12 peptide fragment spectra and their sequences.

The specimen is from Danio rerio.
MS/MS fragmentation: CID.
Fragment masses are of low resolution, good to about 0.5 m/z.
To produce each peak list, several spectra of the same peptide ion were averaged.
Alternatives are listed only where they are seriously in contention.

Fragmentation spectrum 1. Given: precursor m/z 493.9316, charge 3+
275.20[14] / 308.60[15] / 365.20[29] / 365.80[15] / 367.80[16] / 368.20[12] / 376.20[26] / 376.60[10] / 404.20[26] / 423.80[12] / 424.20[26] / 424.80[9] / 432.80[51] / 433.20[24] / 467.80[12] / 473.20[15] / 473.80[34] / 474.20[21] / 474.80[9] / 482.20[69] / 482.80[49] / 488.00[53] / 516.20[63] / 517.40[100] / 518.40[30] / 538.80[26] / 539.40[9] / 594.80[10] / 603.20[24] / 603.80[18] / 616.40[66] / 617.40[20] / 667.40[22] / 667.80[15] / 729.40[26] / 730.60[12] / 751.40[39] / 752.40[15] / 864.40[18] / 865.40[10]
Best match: IHAENGELVLEGAK
How sure: 0.90
Lower-ranked matches: none found
Chemical formula: C64H106N18O22; Theoretical neutral mass: 1478.7729 Da
Ion assignments:
275.20	y3
404.20	y4
517.40	y5
616.40	y6
729.40	y7
365.20	y7^2
751.40	b7
376.20	b7^2
864.40	b8
432.80	b8^2
482.20	b9^2
538.80	b10^2
603.80	b11^2
667.40	b13^2
423.80	b8-H2O^2
488.00	precursor-H2O^3
518.40	y5 iso1
617.40	y6 iso1
730.60	y7 iso1
752.40	b7 iso1
865.40	b8 iso1

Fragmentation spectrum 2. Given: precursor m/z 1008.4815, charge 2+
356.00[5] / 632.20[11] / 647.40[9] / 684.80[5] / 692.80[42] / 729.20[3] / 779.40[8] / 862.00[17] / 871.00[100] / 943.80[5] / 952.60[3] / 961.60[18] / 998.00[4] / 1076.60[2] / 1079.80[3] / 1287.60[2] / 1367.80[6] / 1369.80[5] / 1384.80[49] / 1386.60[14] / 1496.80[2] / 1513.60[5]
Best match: IYPEEPPNDTNVEETLR
How sure: 0.90
Lower-ranked matches: none found
Chemical formula: C87H134N22O33; Theoretical neutral mass: 2014.9484 Da
Ion assignments:
647.40	y5
961.60	y8
1076.60	y9
1287.60	y11
1384.80	y12
692.80	y12^2
1513.60	y13
632.20	b5
1369.80	b12
1367.80	y12-NH3
1496.80	y13-NH3

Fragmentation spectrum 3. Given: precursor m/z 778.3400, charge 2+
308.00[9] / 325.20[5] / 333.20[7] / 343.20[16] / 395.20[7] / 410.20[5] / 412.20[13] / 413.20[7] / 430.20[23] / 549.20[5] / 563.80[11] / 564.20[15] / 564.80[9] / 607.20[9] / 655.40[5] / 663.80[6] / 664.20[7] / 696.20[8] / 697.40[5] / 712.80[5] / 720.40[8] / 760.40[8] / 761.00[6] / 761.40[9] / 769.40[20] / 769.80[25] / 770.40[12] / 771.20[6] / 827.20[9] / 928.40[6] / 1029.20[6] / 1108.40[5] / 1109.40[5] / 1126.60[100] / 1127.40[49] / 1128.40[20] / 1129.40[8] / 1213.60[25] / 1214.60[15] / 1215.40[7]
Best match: NDLSPTTMM(ox)SEGTR
How sure: 0.85
Lower-ranked matches: NDLSPTTM(ox)MSEGTR, probability 0.10
Chemical formula: C60H102N18O26S2; Theoretical neutral mass: 1554.6654 Da
Ion assignments for the first candidate:
333.20	y3
549.20	y5
696.20	y6
827.20	y7
928.40	y8
1126.60	y10
564.20	y10^2
1213.60	y11
607.20	y11^2
663.80	y12^2
343.20	b3
430.20	b4
1108.40	y10-H2O
325.20	b3-H2O
412.20	b4-H2O
769.40	precursor-H2O^2
1127.40	y10 iso1
1214.60	y11 iso1

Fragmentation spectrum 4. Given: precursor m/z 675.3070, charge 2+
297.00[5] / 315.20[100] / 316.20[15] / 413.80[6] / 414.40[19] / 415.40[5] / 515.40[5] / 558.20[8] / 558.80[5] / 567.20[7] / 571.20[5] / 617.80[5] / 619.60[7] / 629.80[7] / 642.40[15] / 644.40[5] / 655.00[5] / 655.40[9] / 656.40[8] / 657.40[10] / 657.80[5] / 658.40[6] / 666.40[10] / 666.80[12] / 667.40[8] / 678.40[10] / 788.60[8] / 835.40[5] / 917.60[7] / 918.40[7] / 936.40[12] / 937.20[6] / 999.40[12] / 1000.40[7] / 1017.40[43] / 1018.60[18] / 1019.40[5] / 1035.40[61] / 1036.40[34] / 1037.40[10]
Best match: DTSEEGSETVPAK
How sure: 0.99
Lower-ranked matches: none found
Chemical formula: C54H88N14O26; Theoretical neutral mass: 1348.5994 Da
Ion assignments:
315.20	y3
414.40	y4
515.40	y5
644.40	y6
788.60	y8
917.60	y9
617.80	y12^2
835.40	b8
936.40	b9
1035.40	b10
918.40	b9-H2O
1017.40	b10-H2O
678.40	a7
666.40	precursor-H2O^2
1018.60	b10-H2O iso1
1036.40	b10 iso1

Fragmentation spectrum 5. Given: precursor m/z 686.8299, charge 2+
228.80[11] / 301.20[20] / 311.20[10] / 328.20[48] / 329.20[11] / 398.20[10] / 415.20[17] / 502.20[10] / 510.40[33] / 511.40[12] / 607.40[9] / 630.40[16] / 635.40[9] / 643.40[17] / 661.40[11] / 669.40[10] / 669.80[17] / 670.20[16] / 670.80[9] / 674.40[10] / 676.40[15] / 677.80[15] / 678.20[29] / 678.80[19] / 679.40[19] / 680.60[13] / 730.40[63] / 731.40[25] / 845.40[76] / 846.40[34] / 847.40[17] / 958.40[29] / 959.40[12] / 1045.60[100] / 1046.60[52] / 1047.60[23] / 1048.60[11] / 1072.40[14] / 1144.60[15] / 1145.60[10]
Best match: NNVSIDPMSNPGK
How sure: 0.99
Lower-ranked matches: none found
Chemical formula: C56H93N17O21S; Theoretical neutral mass: 1371.6453 Da
Ion assignments:
301.20	y3
502.20	y5
730.40	y7
845.40	y8
1045.60	y10
1144.60	y11
328.20	b3
643.40	b6
1072.40	b10
311.20	b3-NH3
510.40	b5-H2O
398.20	b4-NH3 or y4-NH3
415.20	y4 or b4
958.40	b9 or y9
677.80	precursor-H2O^2
511.40	b5-H2O iso1
731.40	y7 iso1
846.40	y8 iso1
1046.60	y10 iso1
1145.60	y11 iso1

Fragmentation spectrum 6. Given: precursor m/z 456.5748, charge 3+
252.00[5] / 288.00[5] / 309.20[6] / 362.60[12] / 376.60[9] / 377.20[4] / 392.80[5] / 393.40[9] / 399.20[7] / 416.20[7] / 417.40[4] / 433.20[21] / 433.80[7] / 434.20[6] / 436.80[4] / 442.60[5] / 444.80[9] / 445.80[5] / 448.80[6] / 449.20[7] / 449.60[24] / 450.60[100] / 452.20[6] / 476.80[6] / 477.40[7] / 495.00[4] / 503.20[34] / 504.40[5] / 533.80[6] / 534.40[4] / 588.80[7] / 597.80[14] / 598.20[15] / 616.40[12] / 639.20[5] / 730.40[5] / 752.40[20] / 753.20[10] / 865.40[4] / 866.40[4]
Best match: (ac)-MQAHELLSQLR
How sure: 0.99
Lower-ranked matches: none found
Chemical formula: C58H98N18O18S; Theoretical neutral mass: 1366.7027 Da
Ion assignments:
416.20	y3
503.20	y4
616.40	y5
533.80	y9^2
598.20	y10^2
639.20	b5
752.40	b6
376.60	b6^2
865.40	b7
433.20	b7^2
476.80	b8^2
450.60	precursor-H2O^3
504.40	y4 iso1

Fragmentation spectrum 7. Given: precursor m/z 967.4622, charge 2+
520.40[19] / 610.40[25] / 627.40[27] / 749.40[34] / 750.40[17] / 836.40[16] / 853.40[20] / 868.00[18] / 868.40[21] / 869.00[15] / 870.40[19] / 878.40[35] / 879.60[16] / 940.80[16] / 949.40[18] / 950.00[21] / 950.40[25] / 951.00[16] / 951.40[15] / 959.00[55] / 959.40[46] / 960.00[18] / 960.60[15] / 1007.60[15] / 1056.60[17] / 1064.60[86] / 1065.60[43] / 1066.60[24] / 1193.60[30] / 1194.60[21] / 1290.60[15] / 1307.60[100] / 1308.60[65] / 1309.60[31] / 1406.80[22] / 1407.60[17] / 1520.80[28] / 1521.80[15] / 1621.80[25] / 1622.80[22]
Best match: AQITNVNEGEETQEMLK
How sure: 0.99
Lower-ranked matches: none found
Chemical formula: C79H132N22O32S; Theoretical neutral mass: 1932.9099 Da
Ion assignments:
520.40	y4
749.40	y6
878.40	y7
1007.60	y8
1064.60	y9
1193.60	y10
1307.60	y11
1406.80	y12
1520.80	y13
1621.80	y14
868.00	y15^2
627.40	b6
870.40	b8
1056.60	b10
1290.60	y11-NH3
610.40	b6-NH3
853.40	b8-NH3
959.40	precursor-NH3^2
750.40	y6 iso1
879.60	y7 iso1
1065.60	y9 iso1
1194.60	y10 iso1
1308.60	y11 iso1
1521.80	y13 iso1
1622.80	y14 iso1

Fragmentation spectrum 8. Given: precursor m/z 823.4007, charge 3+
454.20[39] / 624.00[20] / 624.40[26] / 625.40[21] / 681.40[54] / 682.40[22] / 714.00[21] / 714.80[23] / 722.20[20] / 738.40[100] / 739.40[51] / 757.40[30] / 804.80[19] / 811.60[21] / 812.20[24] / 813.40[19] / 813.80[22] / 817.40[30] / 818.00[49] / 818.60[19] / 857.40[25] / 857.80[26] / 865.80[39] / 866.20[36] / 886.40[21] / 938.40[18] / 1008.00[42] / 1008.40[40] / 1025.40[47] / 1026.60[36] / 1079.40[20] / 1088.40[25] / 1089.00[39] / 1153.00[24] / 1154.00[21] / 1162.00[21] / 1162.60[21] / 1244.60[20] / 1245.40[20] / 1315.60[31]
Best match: AKPYGNNNAIDDGISLSGGGLC(cam)FK
How sure: 0.90
Lower-ranked matches: none found
Chemical formula: C106H166N30O36S; Theoretical neutral mass: 2467.1802 Da
Ion assignments:
454.20	y3
624.40	y5
681.40	y6
738.40	y7
938.40	y9
1025.40	y10
722.20	b14^2
865.80	b17^2
1008.00	b21^2
1088.40	b22^2
1162.00	b23^2
857.40	b17-NH3^2 or b17-H2O^2
817.40	precursor-H2O^3
682.40	y6 iso1
739.40	y7 iso1
1026.60	y10 iso1

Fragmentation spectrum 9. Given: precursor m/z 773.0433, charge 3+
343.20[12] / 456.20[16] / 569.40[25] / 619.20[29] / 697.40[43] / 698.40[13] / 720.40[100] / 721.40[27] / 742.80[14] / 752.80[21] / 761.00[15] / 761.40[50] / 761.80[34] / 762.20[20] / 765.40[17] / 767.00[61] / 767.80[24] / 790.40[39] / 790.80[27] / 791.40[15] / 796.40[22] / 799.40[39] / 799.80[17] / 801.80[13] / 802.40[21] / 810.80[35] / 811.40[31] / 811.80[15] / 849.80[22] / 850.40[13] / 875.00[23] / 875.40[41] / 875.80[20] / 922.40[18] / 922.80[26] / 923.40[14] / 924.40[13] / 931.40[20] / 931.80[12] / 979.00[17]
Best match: NDLLLQVQSEQDTLTDAEER
How sure: 0.90
Lower-ranked matches: none found
Chemical formula: C95H157N27O40; Theoretical neutral mass: 2316.1081 Da
Ion assignments:
619.20	y5
720.40	y6
761.40	y13^2
810.80	y14^2
875.40	y15^2
931.40	y16^2
343.20	b3
456.20	b4
569.40	b5
796.40	b7
742.80	b13^2
799.40	b14^2
849.80	b15^2
790.40	b14-H2O^2
697.40	b6 or y12^2
767.00	precursor-H2O^3
721.40	y6 iso1

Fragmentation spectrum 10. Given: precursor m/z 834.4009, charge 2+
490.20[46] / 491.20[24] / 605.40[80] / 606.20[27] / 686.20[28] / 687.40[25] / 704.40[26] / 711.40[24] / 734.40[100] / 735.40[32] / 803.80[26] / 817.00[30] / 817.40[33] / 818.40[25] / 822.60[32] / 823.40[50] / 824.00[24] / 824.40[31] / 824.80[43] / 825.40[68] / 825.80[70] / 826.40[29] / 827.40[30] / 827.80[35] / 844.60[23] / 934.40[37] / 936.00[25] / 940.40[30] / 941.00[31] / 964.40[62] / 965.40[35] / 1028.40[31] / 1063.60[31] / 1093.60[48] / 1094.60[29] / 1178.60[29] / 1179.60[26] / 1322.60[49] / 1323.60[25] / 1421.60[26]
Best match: FVVTQEMVEDSLDR
How sure: 0.99
Lower-ranked matches: none found
Chemical formula: C71H114N18O26S; Theoretical neutral mass: 1666.7872 Da
Ion assignments:
490.20	y4
605.40	y5
734.40	y6
964.40	y8
1093.60	y9
1322.60	y11
1421.60	y12
711.40	y12^2
704.40	b6
934.40	b8
1063.60	b9
1178.60	b10
686.20	b6-H2O
817.40	b7-H2O
825.80	precursor-H2O^2
735.40	y6 iso1
965.40	y8 iso1
1094.60	y9 iso1
1179.60	b10 iso1
1323.60	y11 iso1

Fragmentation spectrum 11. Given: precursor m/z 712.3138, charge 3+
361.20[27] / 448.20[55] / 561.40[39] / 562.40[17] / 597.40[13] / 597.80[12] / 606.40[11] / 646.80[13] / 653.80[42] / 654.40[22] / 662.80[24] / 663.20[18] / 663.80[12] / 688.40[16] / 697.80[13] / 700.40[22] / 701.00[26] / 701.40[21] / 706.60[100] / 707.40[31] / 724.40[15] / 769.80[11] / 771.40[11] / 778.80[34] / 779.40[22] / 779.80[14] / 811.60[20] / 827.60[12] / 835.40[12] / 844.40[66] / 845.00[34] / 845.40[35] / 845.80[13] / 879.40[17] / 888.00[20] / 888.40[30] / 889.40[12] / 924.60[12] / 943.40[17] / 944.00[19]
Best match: EGTQVEM(ox)DM(ox)GTLSYLSEGR
How sure: 0.90
Lower-ranked matches: none found
Chemical formula: C86H139N23O36S2; Theoretical neutral mass: 2133.9195 Da
Ion assignments:
361.20	y3
448.20	y4
561.40	y5
724.40	y6
662.80	b12^2
844.40	b15^2
888.00	b16^2
597.40	b11-H2O^2
653.80	b12-H2O^2
778.80	b14-H2O^2
606.40	b11^2 or y11-H2O^2
924.60	y8 or y16^2
562.40	y5 iso1

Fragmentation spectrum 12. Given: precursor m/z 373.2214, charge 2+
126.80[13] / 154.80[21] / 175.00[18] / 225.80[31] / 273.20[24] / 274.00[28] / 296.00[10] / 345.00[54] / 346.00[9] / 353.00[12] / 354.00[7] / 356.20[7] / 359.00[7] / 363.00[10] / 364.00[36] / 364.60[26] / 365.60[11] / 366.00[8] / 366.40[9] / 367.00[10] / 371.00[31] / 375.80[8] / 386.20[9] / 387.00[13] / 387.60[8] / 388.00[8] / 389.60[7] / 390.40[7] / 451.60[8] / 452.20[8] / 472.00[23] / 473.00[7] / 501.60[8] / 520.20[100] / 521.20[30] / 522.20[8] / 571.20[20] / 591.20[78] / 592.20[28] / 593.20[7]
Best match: GPAFVVR
How sure: 0.95
Lower-ranked matches: none found
Chemical formula: C35H56N10O8; Theoretical neutral mass: 744.4283 Da
Ion assignments:
175.00	y1
274.00	y2
520.20	y4
591.20	y5
296.00	y5^2
154.80	b2
472.00	b5
571.20	b6
345.00	y6^2 or a4
364.00	precursor-H2O^2
473.00	b5 iso1
521.20	y4 iso1
592.20	y5 iso1